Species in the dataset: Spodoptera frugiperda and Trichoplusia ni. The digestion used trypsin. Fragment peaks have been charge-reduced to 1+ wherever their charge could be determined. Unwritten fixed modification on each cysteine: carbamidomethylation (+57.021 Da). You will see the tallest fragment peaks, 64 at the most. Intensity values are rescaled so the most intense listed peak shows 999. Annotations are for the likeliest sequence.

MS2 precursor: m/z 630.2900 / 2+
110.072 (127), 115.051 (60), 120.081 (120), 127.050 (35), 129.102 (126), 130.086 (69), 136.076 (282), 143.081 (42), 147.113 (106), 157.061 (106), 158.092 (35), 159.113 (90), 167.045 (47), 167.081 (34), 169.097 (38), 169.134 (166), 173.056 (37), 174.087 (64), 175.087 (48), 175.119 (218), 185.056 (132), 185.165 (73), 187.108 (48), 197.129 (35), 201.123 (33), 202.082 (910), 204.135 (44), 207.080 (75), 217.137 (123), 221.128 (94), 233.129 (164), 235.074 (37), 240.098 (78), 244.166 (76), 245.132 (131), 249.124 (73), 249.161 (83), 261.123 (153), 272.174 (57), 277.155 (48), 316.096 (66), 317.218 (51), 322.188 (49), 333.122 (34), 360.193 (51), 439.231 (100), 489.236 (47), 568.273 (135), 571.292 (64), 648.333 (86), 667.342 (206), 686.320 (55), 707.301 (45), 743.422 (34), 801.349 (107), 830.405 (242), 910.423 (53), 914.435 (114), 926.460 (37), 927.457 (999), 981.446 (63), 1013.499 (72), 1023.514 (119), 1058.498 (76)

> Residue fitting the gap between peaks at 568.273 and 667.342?
The spacing of 99.069 matches valine (V), whose residue mass is 99.068.

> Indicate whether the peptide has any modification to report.
No, none.

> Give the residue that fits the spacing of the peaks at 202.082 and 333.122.
Gap of 131.040 observed, consistent with residue mass 131.040 for methionine (M).

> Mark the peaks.
175.119 = y1 +R | 439.231 = y3 +YT | 568.273 = y4 +E | 667.342 = y5 +V | 830.405 = y6 +Y | 927.457 = y7 +P | 1058.498 = y8 +M | 202.082 = b2 +SN | 333.122 = b3 +M | 158.092 = y1-NH3 | 910.423 = y7-NH3 | 185.056 = b2-NH3 | 316.096 = b3-NH3 | 174.087 = a2 | 233.129 = internal-PY-CO | 261.123 = internal-PY | 360.193 = internal-PYV | 489.236 = internal-PYVE | 136.076 = immonium Y

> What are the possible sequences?
SNMPYVEYTR
Certainty: 99%

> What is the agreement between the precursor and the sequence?
Error in ppm: +0.2 (calculated m/z 630.2899).